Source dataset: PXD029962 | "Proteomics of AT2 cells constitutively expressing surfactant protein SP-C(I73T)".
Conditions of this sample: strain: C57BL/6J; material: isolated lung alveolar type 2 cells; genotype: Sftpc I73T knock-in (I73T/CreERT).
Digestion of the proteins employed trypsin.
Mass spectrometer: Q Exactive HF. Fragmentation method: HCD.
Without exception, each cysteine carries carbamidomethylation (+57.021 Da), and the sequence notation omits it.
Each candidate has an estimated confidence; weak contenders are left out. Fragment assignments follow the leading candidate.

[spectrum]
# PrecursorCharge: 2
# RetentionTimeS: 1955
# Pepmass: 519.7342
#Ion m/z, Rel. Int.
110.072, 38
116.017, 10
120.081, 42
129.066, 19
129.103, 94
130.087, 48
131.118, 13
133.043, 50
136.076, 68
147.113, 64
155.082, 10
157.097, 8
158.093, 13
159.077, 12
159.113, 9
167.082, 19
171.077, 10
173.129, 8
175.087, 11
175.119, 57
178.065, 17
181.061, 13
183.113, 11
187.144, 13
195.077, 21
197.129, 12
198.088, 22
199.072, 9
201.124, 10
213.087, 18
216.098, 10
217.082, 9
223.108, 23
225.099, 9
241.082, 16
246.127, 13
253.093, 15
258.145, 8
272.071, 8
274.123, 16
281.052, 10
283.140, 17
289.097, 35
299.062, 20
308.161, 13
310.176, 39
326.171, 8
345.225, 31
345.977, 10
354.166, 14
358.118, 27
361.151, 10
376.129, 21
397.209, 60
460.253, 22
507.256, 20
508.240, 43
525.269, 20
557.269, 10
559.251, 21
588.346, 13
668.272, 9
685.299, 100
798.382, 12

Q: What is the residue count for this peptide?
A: Number of residues: 8.

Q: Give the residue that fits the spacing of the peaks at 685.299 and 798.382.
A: They sit 113.083 apart, and that matches leucine or isoleucine (L/I) (residue mass 113.084).

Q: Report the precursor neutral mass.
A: It comes to 1037.454 Da, via (m/z − 1.00728) × 2.

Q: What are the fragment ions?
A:
* 147.11 = y1 +K
* 310.18 = y2 +Y
* 397.21 = y3 +S
* 525.27 = y4 +Q
* 685.30 = y5 +C
* 798.38 = y6 +I
* 241.08 = b2 +[Gln->pyro-Glu]-QE
* 354.17 = b3 +I
* 129.10 = y1-H2O
* 130.09 = y1-NH3
* 507.26 = y4-H2O
* 508.24 = y4-NH3
* 668.27 = y5-NH3
* 213.09 = a2
* 326.17 = a3
* 358.12 = int CQS-H2O
* 376.13 = int CQS
* 133.04 = imm(C(cam))
* 136.08 = imm(Y)

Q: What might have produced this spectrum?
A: {"[Gln->pyro-Glu]-QEICQSYK": 0.99}

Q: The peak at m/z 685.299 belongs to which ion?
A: It is y5 at m/z 685.299: the last 5 residues (CQSYK), charge 1+.